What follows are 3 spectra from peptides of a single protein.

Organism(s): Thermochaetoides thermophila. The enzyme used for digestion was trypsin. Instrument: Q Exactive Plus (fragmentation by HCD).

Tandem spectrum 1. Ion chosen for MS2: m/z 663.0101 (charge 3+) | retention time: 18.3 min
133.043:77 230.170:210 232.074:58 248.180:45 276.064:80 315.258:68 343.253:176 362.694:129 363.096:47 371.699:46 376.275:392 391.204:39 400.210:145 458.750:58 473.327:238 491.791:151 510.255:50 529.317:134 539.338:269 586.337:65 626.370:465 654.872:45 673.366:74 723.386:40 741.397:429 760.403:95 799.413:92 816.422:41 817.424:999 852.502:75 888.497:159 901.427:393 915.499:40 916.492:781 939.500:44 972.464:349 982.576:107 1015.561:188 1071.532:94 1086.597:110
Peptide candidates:
* [TMT6plex]-IADGSSGVVAC[Carbamidomethyl]DSYK[TMT6plex] - 99%
Fragment assignments:
- 817.424: b7
- 916.492: b8
- 626.370: y3
- 741.397: y4
- 901.427: y5
- 376.275: y1
- 972.464: y6
- 539.338: y2
- 230.170: whole tag
- 1015.561: b9
- 343.253: b1
- 888.497: a8
- 529.317: b3
- 1086.597: b10
- 760.403: b6
- 1071.532: y7
- 799.413: b7-H2O
- 276.064: internal C[Carbamidomethyl]D
- 133.043: immonium C(cam)
- 673.366: b5
- 315.258: a1
- 586.337: b4
- 232.074: internal AC[Carbamidomethyl]
- 363.096: internal C[Carbamidomethyl]DS
- 723.386: y4-H2O

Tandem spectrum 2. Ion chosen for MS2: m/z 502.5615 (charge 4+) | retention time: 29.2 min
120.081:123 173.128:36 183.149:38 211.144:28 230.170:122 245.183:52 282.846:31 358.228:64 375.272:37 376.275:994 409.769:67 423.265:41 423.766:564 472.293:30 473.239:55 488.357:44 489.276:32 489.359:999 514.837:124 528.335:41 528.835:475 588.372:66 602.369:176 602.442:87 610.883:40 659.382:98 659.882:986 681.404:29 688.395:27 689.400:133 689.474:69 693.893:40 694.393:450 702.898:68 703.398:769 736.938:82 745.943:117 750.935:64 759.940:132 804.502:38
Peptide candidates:
* [TMT6plex]-QMK[TMT6plex]PLFDSLIK[TMT6plex] - 99%
Fragment assignments:
- 489.359: y2
- 376.275: y1
- 659.882: b7 2+
- 703.398: b8 2+
- 423.766: b3 2+
- 528.835: b5 2+
- 694.393: b8-H2O 2+
- 602.369: b6 2+
- 759.940: b9 2+
- 120.081: immonium F
- 230.170: whole tag
- 602.442: y3
- 689.474: y4
- 358.228: b1
- 750.935: b9-H2O 2+
- 473.239: internal PLFD
- 245.183: y2 2+
- 804.502: y5
- 183.149: internal PL-CO
- 472.293: b4 2+
- 211.144: internal PL

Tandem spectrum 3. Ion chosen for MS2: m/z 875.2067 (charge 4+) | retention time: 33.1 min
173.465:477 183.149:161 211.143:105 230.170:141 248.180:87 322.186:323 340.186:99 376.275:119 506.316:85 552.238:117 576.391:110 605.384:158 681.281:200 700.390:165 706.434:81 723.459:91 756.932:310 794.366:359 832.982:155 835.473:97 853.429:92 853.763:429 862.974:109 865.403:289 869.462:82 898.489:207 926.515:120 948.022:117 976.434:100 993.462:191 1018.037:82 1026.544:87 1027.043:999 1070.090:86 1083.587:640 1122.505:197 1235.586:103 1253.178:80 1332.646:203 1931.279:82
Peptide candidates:
* [TMT6plex]-IYVTENGTSLK[TMT6plex]GESDLPLEQALEDDFR - 99%
Fragment assignments:
- 1027.043: b15 2+
- 1083.587: b16 2+
- 794.366: y6
- 322.186: y2
- 865.403: y7
- 1332.646: y11
- 681.281: y5
- 1122.505: y9
- 993.462: y8
- 183.149: internal LP-CO
- 605.384: b3
- 832.982: b11 2+
- 230.170: whole tag
- 552.238: y4
- 211.143: internal LP
- 1235.586: y10
- 976.434: y8-NH3
- 340.186: internal PLE
- 835.473: b5
- 506.316: b2
- 1018.037: b15-H2O 2+
- 706.434: b4
- 1253.178: b19 2+

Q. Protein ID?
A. beta-glucosidase (CTHT_0070390, G0SHK8, Chaetomium thermophilum).

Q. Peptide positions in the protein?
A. IADGSSGVVACDSYK (42-56), IYVTENGTSLKGESDLPLEQALEDDFR (373-399), QMKPLFDSLIK (464-474).

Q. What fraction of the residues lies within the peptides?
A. That is 53 of 500 residues, so 11%.